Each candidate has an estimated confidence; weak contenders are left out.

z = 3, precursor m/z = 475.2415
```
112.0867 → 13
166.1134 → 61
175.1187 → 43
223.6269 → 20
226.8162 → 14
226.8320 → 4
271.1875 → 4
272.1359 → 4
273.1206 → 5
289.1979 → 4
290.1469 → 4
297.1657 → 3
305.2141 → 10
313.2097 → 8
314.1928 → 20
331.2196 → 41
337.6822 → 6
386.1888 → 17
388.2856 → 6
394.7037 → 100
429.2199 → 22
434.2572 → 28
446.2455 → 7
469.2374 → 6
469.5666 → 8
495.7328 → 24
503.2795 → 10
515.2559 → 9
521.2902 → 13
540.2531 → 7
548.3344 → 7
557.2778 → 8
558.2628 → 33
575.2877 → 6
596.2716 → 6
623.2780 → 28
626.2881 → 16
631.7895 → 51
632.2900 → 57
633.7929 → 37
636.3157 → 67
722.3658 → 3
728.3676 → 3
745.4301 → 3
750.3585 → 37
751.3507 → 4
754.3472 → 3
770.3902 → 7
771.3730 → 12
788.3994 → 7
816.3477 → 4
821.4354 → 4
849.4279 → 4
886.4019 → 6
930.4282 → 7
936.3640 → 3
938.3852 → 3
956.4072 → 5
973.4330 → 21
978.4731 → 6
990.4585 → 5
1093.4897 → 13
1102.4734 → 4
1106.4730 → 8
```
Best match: (tmtpro)-ESDNVEDRR (99%)
Mods: a TMTpro tag on the N-terminus
Formula: C50[13C]7H95N17[15N]2O23
Calculated monoisotopic mass: 1422.7024 Da
Intensity explained: 69%
Backbone bonds with an ion: 8 of 8
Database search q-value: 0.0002
Precursor neutral mass: 1422.703 Da
Order not fixed by the main ion series: none
Peak labels:
  112.09 imm R-NH3
  166.11 y(2)^2+
  175.12 y(1)
  223.63 y(3)^2+
  272.14 internal DR
  305.21 whole tag
  313.21 y(2)-H2O
  314.19 y(2)-NH3
  331.22 y(2)
  337.68 y(5)^2+
  386.19 y(6)-NH3^2+
  394.70 y(6)^2+
  429.22 y(3)-NH3
  434.26 b(1)
  446.25 y(3)
  469.24 prec-H2O^3+
  469.57 prec-NH3^3+
  495.73 y(8)^2+
  503.28 b(2)-H2O
  521.29 b(2)
  557.28 y(4)-H2O
  558.26 y(4)-NH3
  575.29 y(4)
  636.32 b(3)
  722.37 a(4)
  750.36 b(4)
  770.39 y(6)-H2O
  771.37 y(6)-NH3
  788.40 y(6)
  821.44 a(5)
  849.43 b(5)
  886.40 y(7)-NH3
  973.43 y(8)-NH3
  978.47 b(6)
  990.46 y(8)
  1093.49 b(7)

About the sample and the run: Enzymatic digestion was performed using trypsin. Tandem mass spectra were obtained on Orbitrap Fusion Lumos.